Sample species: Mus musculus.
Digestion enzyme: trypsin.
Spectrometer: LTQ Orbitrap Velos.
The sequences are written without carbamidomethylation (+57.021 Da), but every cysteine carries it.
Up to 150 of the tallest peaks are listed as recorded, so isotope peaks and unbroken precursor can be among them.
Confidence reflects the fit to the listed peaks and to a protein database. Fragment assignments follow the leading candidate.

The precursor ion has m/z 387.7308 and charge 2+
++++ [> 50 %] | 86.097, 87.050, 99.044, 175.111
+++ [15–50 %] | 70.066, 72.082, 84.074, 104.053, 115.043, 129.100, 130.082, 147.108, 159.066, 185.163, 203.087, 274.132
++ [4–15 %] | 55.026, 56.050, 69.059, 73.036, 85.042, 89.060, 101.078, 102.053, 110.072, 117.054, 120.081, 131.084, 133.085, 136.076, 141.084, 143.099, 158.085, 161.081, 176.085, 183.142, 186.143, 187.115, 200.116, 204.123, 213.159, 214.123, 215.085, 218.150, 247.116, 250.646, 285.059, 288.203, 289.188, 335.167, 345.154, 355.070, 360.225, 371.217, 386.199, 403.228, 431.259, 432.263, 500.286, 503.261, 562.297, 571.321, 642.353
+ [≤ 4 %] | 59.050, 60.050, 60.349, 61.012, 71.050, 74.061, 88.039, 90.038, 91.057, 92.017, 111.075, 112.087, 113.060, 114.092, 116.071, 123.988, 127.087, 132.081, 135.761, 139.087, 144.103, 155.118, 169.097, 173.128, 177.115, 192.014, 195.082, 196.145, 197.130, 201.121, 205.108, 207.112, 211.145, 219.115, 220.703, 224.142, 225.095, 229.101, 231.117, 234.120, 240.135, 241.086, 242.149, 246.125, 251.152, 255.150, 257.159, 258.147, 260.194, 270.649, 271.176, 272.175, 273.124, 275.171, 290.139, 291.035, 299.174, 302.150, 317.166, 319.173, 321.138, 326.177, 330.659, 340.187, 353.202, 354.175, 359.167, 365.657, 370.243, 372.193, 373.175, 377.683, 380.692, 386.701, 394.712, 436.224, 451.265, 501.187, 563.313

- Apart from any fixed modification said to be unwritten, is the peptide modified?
  The answer is no.

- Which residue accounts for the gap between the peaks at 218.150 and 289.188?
  The difference is 71.038, which corresponds to alanine (A), residue mass 71.037.

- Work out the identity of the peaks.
  72.082 (imm V) | 86.097 (imm L/I) | 104.053 (imm M) | 185.163 (a2) | 213.159 (b2) | 218.150 (y2) | 271.176 (y3-H2O) | 289.188 (y3) | 360.225 (y4) | 431.259 (y5) | 562.297 (y6)

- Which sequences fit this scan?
  IVMAAAAK
Confidence: secure, 99%